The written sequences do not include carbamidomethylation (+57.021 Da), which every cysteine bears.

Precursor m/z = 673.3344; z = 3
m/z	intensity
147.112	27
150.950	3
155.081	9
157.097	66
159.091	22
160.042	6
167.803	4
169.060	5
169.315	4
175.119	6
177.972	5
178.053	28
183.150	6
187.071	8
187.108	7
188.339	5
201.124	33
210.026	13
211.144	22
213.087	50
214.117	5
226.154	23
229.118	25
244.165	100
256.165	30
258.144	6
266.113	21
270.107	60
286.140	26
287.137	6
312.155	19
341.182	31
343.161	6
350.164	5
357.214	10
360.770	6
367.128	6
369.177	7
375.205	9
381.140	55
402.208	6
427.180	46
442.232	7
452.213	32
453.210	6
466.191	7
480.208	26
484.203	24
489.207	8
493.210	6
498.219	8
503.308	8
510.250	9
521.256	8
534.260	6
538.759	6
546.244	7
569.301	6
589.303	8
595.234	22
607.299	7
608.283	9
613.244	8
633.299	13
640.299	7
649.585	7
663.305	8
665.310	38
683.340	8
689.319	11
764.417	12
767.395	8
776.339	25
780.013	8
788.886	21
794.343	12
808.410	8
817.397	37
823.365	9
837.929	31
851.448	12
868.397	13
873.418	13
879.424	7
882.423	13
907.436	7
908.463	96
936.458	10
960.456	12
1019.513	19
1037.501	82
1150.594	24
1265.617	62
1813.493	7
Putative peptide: VGVEGPDVDIEGSGGFKMPK
Estimated confidence: 99%
PTMs: none
Monoisotopic mass: 2016.9826 Da
Intensity explained: 47%
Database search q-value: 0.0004
Neutral mass: 2016.981 Da
Ion assignments:
147.112 → y1+
157.097 → b2+
226.154 → y2-H2O+
244.165 → y2+
256.165 → b3+
270.107 → int(GPD)
286.140 → int(GVE)
312.155 → int(PDV)
343.161 → int(GVEG)
369.177 → int(GPDV)
375.205 → y3+
427.180 → int(PDVD)
442.232 → b5+
510.250 → y10-H2O++
764.417 → y7+
788.886 → y15++
817.397 → y16++
851.448 → y8+
868.397 → b9+
908.463 → y9+
1037.501 → y10+
1150.594 → y11+
1265.617 → y12+

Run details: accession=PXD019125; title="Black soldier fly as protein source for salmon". The biological source of the sample is Salmo salar. Sample conditions: material: skin mucus; time: 7 weeks of feeding. The protein sample was treated with trypsin for digestion. The instrument was Q Exactive, and the fragmentation method was HCD.